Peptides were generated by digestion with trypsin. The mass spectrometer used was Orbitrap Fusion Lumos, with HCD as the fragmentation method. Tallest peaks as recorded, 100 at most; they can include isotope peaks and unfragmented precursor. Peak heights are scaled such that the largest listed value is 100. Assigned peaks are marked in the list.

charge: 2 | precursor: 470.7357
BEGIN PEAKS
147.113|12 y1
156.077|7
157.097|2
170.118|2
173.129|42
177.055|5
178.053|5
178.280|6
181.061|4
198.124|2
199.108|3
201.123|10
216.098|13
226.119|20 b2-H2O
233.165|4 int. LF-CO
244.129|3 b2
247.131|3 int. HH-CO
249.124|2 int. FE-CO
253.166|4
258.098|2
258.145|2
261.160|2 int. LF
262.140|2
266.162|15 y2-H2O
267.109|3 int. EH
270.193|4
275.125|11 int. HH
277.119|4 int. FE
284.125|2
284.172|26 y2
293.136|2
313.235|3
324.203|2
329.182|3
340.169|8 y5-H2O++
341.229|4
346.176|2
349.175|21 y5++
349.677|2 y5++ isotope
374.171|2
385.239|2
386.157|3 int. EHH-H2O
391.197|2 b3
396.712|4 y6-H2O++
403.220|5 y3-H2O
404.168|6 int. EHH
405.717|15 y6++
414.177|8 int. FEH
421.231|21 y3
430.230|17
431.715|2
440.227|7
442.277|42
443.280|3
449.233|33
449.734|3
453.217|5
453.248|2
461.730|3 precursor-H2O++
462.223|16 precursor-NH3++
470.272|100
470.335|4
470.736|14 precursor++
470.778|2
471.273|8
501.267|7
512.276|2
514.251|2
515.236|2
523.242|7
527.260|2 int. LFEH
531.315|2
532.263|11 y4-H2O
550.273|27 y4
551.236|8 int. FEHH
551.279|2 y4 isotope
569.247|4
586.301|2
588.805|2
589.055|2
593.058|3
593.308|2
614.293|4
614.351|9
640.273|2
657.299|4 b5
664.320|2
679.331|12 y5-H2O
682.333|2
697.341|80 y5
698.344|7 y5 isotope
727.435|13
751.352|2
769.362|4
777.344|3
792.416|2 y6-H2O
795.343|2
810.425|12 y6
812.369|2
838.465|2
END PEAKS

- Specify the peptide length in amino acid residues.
  Peptide length = 7 residues.

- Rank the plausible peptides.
    [Carbamyl]-SLFEHHK: 0.90

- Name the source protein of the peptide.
  Liprin-alpha-3 (PPFIA3, O75145, Homo sapiens), residues 158 to 164 (other genes whose proteins hold it: 7).